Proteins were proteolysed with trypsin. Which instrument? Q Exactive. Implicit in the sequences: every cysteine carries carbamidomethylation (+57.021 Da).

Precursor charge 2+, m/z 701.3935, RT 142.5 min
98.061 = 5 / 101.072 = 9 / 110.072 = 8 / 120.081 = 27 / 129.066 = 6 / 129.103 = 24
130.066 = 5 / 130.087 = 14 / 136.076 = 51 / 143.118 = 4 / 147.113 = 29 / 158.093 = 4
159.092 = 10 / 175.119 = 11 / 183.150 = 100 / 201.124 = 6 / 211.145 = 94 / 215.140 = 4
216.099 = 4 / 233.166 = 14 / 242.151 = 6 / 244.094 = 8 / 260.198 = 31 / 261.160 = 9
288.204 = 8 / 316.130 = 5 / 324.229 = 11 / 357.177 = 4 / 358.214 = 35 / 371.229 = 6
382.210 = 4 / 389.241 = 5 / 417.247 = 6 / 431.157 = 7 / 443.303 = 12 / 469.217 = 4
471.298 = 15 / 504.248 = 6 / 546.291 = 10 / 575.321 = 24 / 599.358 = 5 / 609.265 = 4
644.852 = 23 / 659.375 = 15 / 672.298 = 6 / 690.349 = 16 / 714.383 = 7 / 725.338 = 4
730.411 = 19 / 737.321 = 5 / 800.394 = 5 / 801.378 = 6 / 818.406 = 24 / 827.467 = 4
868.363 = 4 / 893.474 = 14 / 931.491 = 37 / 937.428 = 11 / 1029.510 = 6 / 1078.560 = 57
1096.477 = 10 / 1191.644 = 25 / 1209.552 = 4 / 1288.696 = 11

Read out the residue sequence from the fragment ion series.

With a charge of 2+, the precursor at m/z 701.3935 amounts to 1400.772 Da as a neutral molecule.

For the y series, read from the C-terminus and start from water plus a proton (19.018):
y1 147.113: +128.095 = K
y2 260.198: +113.085 = L/I
y3 389.241: +129.043 = E
y4 575.321: +186.080 = W
y5 690.349: +115.028 = D
y6 818.406: +128.057 = Q
y7 931.491: +113.085 = L/I
y8 1078.560: +147.069 = F
y9 1191.644: +113.084 = L/I
y10 1288.696: +97.052 = P
Delta (MH+ - last y): 113.08 = L/I

b series | from N-terminus | start H+ (1.007):
b2 211.145: +210.138 = maybe L/I + P; order not shown
b3 324.229: +113.084 = L/I
b4 471.298: +147.069 = F
b(n) 827.467: +356.169 = residues left unassigned

Spectrum assigned to IPLFLQDWELK (calc. 1400.770 Da). These steps cannot tell L from I.

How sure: 99%
Marked peaks: 147.113: y1 +K; 260.198: y2 +L; 389.241: y3 +E; 575.321: y4 +W; 690.349: y5 +D; 818.406: y6 +Q; 931.491: y7 +L; 1078.560: y8 +F; 1191.644: y9 +L; 1288.696: y10 +P; 644.852: y10^2; 211.145: b2 +IP; 324.229: b3 +L; 471.298: b4 +F; 827.467: b7 +LQD; 129.103: y1-H2O; 130.087: y1-NH3; 371.229: y3-H2O; 800.394: y6-H2O; 801.378: y6-NH3; 183.150: a2; 443.303: a4; 216.099: internal-QD-CO; 233.166: internal-LF-CO; 242.151: internal-LQ; 244.094: internal-QD; 261.160: internal-LF; 316.130: internal-WE; 357.177: internal-LQD; 358.214: internal-PLF; 431.157: internal-DWE; 504.248: internal-FLQD; 599.358: internal-PLFLQ; 714.383: internal-PLFLQD; 101.072: immonium Q; 120.081: immonium F; 159.092: immonium W